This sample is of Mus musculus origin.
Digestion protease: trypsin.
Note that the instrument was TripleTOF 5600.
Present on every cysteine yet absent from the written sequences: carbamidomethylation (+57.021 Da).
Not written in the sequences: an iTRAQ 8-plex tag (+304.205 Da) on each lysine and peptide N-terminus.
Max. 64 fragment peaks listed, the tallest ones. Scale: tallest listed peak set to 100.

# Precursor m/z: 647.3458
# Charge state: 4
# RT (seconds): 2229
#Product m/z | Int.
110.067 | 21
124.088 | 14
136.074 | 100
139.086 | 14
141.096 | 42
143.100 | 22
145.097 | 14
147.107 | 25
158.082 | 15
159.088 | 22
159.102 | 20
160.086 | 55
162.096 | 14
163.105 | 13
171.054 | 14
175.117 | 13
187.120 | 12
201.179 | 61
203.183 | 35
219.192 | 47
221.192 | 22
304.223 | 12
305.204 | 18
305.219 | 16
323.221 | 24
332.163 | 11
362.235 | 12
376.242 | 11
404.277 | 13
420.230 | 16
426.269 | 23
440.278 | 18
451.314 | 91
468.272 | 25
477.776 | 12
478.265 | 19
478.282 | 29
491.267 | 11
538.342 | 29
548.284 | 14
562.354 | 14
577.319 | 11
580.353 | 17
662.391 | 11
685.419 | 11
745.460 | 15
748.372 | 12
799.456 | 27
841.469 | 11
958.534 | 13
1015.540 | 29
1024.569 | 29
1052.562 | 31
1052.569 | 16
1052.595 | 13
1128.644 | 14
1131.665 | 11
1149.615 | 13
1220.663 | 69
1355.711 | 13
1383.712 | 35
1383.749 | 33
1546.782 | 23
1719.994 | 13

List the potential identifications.
LREEGYPAYYLQGGFSK
Confidence: 99%

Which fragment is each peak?
136.074 imm. Y, 451.314 y1, 1220.663 b8, 1383.712 b9, 1024.569 a6, 538.342 y2, 799.456 y5, 1546.782 b10, 1052.569 b6, 1149.615 b7, 1355.711 a9, 685.419 y3

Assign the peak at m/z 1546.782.
The m/z 1546.782 peak is b10, meaning the first 10 residues (LREEGYPAYY), charge 1+.

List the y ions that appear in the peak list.
y1, y2, y3 and y5.

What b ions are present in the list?
b6, b7, b8, b9 and b10.

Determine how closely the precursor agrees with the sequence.
Compared with the calculated m/z (647.3508), the error amounts to -7.7 ppm.